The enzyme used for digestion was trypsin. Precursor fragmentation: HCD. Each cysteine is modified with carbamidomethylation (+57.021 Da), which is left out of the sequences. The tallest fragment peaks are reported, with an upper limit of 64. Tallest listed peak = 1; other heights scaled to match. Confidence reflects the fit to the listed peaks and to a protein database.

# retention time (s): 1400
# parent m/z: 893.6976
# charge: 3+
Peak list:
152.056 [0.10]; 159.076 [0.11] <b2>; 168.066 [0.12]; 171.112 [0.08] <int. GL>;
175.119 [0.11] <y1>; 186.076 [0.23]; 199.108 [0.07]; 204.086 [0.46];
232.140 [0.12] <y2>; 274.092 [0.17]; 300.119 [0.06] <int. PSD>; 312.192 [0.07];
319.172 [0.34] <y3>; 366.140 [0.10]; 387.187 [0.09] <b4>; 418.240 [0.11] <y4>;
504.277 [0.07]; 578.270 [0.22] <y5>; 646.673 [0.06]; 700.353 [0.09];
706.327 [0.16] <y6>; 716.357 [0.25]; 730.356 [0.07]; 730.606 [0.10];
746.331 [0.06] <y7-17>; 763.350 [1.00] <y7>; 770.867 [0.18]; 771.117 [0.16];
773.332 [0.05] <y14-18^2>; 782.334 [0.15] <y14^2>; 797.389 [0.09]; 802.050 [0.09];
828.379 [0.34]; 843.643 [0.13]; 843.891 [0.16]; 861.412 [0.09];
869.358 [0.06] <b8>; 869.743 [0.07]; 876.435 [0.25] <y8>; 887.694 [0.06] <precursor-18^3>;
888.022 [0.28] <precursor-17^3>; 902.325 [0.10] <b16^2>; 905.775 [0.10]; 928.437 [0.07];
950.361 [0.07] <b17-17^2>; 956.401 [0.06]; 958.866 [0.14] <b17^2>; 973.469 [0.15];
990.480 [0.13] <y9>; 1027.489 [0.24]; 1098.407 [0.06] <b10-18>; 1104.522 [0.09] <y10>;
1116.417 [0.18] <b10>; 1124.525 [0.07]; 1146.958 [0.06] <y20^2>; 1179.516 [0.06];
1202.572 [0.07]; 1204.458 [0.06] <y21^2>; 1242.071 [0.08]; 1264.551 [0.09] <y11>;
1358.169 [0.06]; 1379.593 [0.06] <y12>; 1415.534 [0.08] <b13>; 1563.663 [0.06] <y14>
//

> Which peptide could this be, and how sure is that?
TGLDCGQHSCPSDCNNLGQCVSGR
Confidence: 99%

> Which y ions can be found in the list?
y1, y2, y3, y4, y5, y6, y7, y8, y9, y10, y11, y12, y14, y20 and y21.